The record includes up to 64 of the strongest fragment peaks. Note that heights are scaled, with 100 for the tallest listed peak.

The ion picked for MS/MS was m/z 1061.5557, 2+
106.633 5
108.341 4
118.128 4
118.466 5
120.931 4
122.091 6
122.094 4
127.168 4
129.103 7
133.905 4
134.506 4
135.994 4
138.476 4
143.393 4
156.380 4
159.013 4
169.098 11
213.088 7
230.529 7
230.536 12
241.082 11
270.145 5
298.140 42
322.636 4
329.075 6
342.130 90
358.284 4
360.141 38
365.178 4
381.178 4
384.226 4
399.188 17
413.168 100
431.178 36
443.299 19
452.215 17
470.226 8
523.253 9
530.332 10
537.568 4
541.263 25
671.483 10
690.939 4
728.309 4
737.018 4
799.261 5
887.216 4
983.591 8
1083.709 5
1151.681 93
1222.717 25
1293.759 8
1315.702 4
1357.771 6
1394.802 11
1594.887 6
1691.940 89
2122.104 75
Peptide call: [+42.0106]-SETAPAETAAPAPVEKSPAKK (firm)
Modifications: acetylation on the N-terminus
Molecular formula: C92H152N24O33
Calculated monoisotopic mass: 2121.0954 Da
Precursor error: +0.7 ppm
Backbone bonds with an ion: 10 of 20
Residues the ladder does not order: S1-T3, A6-E7, P11-A12, P13-K16, P18-K21
Interpreted peaks: y4 (443.299), y5 (530.332), y9 (983.591), y11 (1151.681), y12 (1222.717), y13 (1293.759), y14 (1394.802), y16 (1594.887), y17 (1691.940), b3 (360.141), b4 (431.178), b7 (728.309), y1-H2O (129.103), b2-H2O (241.082), b3-H2O (342.130), b4-H2O (413.168), precursor (2122.104), internal AP (169.098), internal TAP (270.145), internal PAE (298.140), internal KSPA (384.226), internal ETAP (399.188), internal PAETA (470.226), internal PAETAA (541.263)

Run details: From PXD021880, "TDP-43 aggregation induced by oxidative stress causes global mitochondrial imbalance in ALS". The sample was taken from Mus musculus. Proteins were subjected to digestion with trypsin. MS/MS acquired on Q Exactive HF. Processing: isotope clusters collapsed and converted to charge 1; other peaks left as measured.